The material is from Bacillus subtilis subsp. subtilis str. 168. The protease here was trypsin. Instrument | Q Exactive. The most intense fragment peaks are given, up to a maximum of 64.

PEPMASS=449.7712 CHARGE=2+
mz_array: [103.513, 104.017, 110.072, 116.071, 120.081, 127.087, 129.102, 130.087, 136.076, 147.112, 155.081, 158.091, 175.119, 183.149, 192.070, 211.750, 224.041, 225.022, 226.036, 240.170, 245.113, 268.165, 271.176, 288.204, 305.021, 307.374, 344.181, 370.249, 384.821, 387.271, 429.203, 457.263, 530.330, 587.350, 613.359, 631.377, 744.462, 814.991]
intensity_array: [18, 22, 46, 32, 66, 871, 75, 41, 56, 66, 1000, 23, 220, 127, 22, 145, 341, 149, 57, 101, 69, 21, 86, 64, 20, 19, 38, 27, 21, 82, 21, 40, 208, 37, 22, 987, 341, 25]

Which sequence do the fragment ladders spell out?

Given a precursor m/z of 449.7712 and a charge of 2+, the neutral mass equals 897.528 Da.

From the C-terminus, the y series, with water plus one proton (19.018) as its origin:
y1 175.119: +156.101 = R
y2 288.204: +113.085 = L/I
y3 387.271: +99.067 = V
y4 530.330: +143.059 = E(+14.02)
y5 631.377: +101.047 = T
y6 744.462: +113.085 = L/I
From the final y ion to the full peptide (MH+): 154.07 = tentatively G + P, order unknown

b ions in order from the N-terminus, measured from a proton (1.007):
b2 155.081: +154.074 = tentatively G + P, order unknown
b3 268.165: +113.084 = L/I

So far the sequence reads {154.074}LTE[Methyl]VLR, with masses in place of the unread parts. Leu and Ile weigh the same, so both are written L.

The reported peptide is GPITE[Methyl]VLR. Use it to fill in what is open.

154.074 = GP (calculated 154.074)
Peptide mass: 897.528 Da (calculated).

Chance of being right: 90%
Fragment matches:
| m/z | ion |
|---|---|
| 127.087 | a2 |
| 155.081 | b2 |
| 158.091 | y1-17 |
| 175.119 | y1 |
| 240.170 | a3 |
| 245.113 | int(TE[Methyl]) |
| 268.165 | b3 |
| 271.176 | y2-17 |
| 288.204 | y2 |
| 344.181 | int(TE[Methyl]V) |
| 370.249 | y3-17 |
| 387.271 | y3 |
| 457.263 | int(ITE[Methyl]V) |
| 530.330 | y4 |
| 631.377 | y5 |
| 744.462 | y6 |